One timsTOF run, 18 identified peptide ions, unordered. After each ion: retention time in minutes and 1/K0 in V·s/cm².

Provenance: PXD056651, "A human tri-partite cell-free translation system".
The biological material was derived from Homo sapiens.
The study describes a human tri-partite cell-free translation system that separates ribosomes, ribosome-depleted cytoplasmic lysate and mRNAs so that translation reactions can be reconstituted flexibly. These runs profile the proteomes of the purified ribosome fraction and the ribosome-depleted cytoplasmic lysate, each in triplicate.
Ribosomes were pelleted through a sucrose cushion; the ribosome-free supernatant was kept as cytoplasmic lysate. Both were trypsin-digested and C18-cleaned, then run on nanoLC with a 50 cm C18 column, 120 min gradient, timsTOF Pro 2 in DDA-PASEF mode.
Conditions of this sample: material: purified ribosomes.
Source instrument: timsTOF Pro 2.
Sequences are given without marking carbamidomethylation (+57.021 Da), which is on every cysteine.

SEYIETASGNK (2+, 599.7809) RT 20.9 min; 1/K0 = 0.889
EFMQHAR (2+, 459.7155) RT 12.3 min; 1/K0 = 0.782
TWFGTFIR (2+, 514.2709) RT 84.3 min; 1/K0 = 0.833
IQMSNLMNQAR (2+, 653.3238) RT 54.7 min; 1/K0 = 0.951
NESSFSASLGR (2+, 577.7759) RT 37.5 min; 1/K0 = 0.878
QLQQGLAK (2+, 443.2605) RT 17.5 min; 1/K0 = 0.792
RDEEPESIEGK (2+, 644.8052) RT 15.2 min; 1/K0 = 0.888
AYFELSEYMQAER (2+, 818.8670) RT 80.9 min; 1/K0 = 1.054
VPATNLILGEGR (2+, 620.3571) RT 64.4 min; 1/K0 = 0.925
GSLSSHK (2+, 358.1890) RT 1.0 min; 1/K0 = 0.697
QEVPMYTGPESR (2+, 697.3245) RT 44.0 min; 1/K0 = 0.933
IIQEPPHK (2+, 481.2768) RT 14.7 min; 1/K0 = 0.811
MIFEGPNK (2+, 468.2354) RT 40.7 min; 1/K0 = 0.779
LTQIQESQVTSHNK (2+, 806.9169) RT 22.3 min; 1/K0 = 1.084
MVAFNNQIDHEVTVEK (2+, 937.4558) RT 56.8 min; 1/K0 = 1.150
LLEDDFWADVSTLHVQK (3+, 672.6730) RT 94.0 min; 1/K0 = 0.934
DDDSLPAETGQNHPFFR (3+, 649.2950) RT 59.5 min; 1/K0 = 0.875
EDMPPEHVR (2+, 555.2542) RT 19.5 min; 1/K0 = 0.873